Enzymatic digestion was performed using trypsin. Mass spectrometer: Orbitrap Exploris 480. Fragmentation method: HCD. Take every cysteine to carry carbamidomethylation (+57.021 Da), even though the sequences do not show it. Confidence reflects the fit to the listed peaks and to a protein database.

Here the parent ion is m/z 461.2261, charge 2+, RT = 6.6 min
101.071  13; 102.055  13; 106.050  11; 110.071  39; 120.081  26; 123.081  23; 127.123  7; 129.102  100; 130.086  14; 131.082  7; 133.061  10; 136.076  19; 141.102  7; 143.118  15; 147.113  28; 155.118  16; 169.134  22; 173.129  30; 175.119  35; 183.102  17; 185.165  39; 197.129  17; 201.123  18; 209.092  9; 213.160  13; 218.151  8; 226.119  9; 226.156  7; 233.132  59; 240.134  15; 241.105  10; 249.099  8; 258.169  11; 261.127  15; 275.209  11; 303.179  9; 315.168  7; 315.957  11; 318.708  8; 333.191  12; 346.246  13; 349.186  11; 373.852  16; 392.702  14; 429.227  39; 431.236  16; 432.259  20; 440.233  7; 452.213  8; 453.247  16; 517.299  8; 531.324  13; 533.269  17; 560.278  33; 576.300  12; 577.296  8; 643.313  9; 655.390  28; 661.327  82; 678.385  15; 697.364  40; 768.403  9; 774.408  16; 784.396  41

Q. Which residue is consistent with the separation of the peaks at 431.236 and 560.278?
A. Gap 129.042: glutamate (E), residue mass 129.043.

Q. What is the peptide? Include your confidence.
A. M[+15.9949]LTEQQR (confidence 99%)

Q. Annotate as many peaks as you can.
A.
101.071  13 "immonium Q"; 102.055  13 "immonium E"; 106.050  11 "?"; 110.071  39 "?"; 120.081  26 "?"; 123.081  23 "?"; 127.123  7 "?"; 129.102  100 "?"; 130.086  14 "?"; 131.082  7 "?"; 133.061  10 "?"; 136.076  19 "?"; 141.102  7 "?"; 143.118  15 "?"; 147.113  28 "?"; 155.118  16 "?"; 169.134  22 "?"; 173.129  30 "?"; 175.119  35 "y1+"; 183.102  17 "?"; 185.165  39 "?"; 197.129  17 "b2-CH4SO+"; 201.123  18 "?"; 209.092  9 "?"; 213.160  13 "?"; 218.151  8 "?"; 226.119  9 "?"; 226.156  7 "?"; 233.132  59 "a2+"; 240.134  15 "?"; 241.105  10 "?"; 249.099  8 "?"; 258.169  11 "?"; 261.127  15 "b2+"; 275.209  11 "?"; 303.179  9 "y2+"; 315.168  7 "?"; 315.957  11 "?"; 318.708  8 "?"; 333.191  12 "?"; 346.246  13 "?"; 349.186  11 "?"; 373.852  16 "?"; 392.702  14 "?"; 429.227  39 "p-CH4SO++"; 431.236  16 "y3+"; 432.259  20 "?"; 440.233  7 "?"; 452.213  8 "?"; 453.247  16 "?"; 517.299  8 "?"; 531.324  13 "?"; 533.269  17 "?"; 560.278  33 "y4+"; 576.300  12 "?"; 577.296  8 "?"; 643.313  9 "y5-H2O+"; 655.390  28 "?"; 661.327  82 "y5+"; 678.385  15 "?"; 697.364  40 "?"; 768.403  9 "?"; 774.408  16 "y6+"; 784.396  41 "?"